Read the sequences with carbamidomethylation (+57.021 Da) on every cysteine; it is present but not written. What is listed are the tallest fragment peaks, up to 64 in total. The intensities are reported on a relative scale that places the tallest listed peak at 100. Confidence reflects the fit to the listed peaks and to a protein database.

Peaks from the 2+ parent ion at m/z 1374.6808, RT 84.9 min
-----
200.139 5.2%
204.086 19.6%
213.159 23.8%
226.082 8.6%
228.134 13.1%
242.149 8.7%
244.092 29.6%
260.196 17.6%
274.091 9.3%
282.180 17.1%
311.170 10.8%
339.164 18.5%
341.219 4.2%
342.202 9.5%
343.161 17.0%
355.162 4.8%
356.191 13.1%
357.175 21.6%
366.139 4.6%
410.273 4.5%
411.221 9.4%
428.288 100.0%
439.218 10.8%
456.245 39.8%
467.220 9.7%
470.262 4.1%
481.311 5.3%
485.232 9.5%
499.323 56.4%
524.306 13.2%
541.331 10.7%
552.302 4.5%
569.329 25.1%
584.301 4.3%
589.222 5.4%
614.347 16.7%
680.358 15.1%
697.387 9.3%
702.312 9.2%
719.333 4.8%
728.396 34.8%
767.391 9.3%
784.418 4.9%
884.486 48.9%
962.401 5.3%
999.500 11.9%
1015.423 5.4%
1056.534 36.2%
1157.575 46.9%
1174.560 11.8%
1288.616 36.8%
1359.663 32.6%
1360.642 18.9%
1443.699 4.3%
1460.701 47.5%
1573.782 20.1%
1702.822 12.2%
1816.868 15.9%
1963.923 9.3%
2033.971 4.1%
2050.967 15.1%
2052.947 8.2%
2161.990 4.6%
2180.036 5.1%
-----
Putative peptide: IVENLQSFNEITAMTGDGVNDAPALK picked at isotope +1, 90%
Modified residues: none; Chemical formula: C118H191N31O42S; Matched intensity: 85%; Cleavages seen: 21 of 25; Precursor neutral mass: 2747.347 Da (M+1 peak); Order not shown by the fragments: I1-V2, G18-V19, P23-A24, L25-K26
Identified fragments:
260.196 → y(2)
428.288 → y(4)
499.323 → y(5)
614.347 → y(6)
728.396 → y(7)
884.486 → y(9)
999.500 → y(10)
1056.534 → y(11)
1157.575 → y(12)
1288.616 → y(13)
1359.663 → y(14)
1460.701 → y(15)
1573.782 → y(16)
1702.822 → y(17)
1816.868 → y(18)
1963.923 → y(19)
2050.967 → y(20)
213.159 → b(2)
342.202 → b(3)
456.245 → b(4)
569.329 → b(5)
697.387 → b(6)
784.418 → b(7)
1174.560 → b(10)
410.273 → y(4)-18
2033.971 → y(20)-17
2161.990 → y(21)-17
439.218 → b(4)-17
552.302 → b(5)-17
680.358 → b(6)-17
767.391 → b(7)-17
541.331 → a(5)
200.139 → int. NL-28
226.082 → int. EN-18
228.134 → int. NL
242.149 → int. LQ
244.092 → int. EN
282.180 → int. PAL
339.164 → int. ENL-18
343.161 → int. VEN
355.162 → int. DAPA
356.191 → int. NLQ
357.175 → int. ENL
485.232 → int. ENLQ

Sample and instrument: The material is from Homo sapiens. The sample: clinical group: rheumatoid arthritis; material: CD8+ T cells; treatment: tocilizumab; time: 4 months; method: LC-MS/MS Q Exactive. Proteins were proteolysed with trypsin. Acquired with HCD fragmentation.